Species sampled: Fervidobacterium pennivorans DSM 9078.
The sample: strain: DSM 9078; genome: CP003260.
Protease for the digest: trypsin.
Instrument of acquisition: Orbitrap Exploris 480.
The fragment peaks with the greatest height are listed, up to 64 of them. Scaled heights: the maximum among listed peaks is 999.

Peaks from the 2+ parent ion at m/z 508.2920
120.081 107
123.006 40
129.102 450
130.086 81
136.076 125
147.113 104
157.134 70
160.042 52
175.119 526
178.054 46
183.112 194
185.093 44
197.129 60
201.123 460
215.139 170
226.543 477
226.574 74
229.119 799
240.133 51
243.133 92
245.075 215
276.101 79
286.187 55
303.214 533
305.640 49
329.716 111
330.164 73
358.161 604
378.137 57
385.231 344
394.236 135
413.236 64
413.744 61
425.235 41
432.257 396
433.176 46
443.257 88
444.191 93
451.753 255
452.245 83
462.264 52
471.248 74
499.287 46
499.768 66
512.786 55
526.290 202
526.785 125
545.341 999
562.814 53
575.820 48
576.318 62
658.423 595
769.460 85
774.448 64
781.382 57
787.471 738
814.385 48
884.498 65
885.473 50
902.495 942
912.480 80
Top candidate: LDEIIEKR
P(correct): 99%
Lower-ranked matches: none found
Elemental formula: C44H78N12O15 | Calculated mass: 1014.5710 Da | Precursor error: -1.5 ppm | Intensity explained: 70% | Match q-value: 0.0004 | Measured neutral mass: 1014.569 Da | Residues whose order the peaks leave open: none
Identified fragments:
mz,ion
175.119,y1
201.123,a2
215.139,internal-EI-CO
229.119,b2
243.133,internal-EI
245.075,internal-DE
286.187,y2-NH3
303.214,y2
329.716,y5(2+)
330.164,a3
358.161,b3
385.231,y6-H2O(2+)
394.236,y6(2+)
432.257,y3
451.753,y7(2+)
471.248,b4
499.287,precursor-H2O(2+)
545.341,y4
658.423,y5
769.460,y6-H2O
787.471,y6
885.473,y7-NH3
902.495,y7